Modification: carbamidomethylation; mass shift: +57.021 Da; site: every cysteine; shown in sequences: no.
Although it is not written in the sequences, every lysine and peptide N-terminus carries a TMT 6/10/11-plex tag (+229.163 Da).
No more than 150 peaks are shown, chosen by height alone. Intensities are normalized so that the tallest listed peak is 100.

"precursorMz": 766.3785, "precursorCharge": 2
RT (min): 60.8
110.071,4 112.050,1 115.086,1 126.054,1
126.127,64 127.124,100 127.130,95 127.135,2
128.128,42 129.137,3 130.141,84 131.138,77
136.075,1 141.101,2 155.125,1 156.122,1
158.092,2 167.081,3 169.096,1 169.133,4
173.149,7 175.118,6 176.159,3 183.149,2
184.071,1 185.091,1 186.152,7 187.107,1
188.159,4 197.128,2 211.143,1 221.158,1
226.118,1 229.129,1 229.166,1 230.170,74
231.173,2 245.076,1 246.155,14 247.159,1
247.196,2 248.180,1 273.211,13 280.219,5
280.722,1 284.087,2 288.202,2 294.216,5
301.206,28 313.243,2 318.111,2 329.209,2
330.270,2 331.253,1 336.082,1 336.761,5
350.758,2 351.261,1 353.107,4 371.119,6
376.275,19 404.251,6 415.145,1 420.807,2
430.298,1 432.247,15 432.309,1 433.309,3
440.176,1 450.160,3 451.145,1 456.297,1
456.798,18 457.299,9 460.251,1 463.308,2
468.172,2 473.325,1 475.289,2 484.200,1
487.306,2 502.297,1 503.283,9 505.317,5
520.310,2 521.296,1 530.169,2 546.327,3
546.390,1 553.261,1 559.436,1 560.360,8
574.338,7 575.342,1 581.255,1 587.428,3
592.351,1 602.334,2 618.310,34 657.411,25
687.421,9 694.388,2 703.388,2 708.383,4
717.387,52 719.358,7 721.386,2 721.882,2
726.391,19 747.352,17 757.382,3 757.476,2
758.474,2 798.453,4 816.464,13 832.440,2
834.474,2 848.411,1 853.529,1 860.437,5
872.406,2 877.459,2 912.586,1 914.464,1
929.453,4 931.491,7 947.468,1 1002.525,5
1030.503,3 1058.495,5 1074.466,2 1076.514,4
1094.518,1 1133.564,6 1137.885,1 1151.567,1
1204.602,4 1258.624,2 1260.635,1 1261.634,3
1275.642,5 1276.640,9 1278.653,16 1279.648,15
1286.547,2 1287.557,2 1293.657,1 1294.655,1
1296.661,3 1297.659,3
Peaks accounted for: 376.275 = y1, 505.317 = y2, 301.206 = b1, 432.247 = b2, 503.283 = b3, 618.310 = b4, 747.352 = b5, 860.437 = b6, 487.306 = y2-H2O, 574.338 = y3-H3PO4, 687.421 = y4-H3PO4, 816.464 = y5-H3PO4, 931.491 = y6-H3PO4, 1002.525 = y7-H3PO4, 1133.564 = y8-H3PO4, 929.453 = b7-H3PO4, 1058.495 = b8-H3PO4, 273.211 = a1, 404.251 = a2, 475.289 = a3, 719.358 = a5, 832.440 = a6, 717.387 = p-H3PO4++, 245.076 = int DE, 318.111 = int MAD, 230.170 = cleaved tag, 126.127 = tag reporter, 127.124 = tag reporter, 127.130 = tag reporter, 127.135 = tag reporter, 128.128 = tag reporter, 129.137 = tag reporter, 130.141 = tag reporter, 131.138 = tag reporter, 231.173 = cleaved tag iso1, 575.342 = y3-H3PO4 iso1
Match: AMADELS(+79.97)EK
Match probability: 99%
Mods: phosphorylation on S7 | Precursor mass error: +1.2 ppm | Intensity explained: 69% | Taxon: Homo sapiens

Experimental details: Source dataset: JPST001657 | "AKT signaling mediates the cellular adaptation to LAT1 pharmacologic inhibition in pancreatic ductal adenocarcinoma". The sample originates from Homo sapiens. Enzyme used for proteolysis: trypsin. The mass spectrometer used for acquisition was Q Exactive.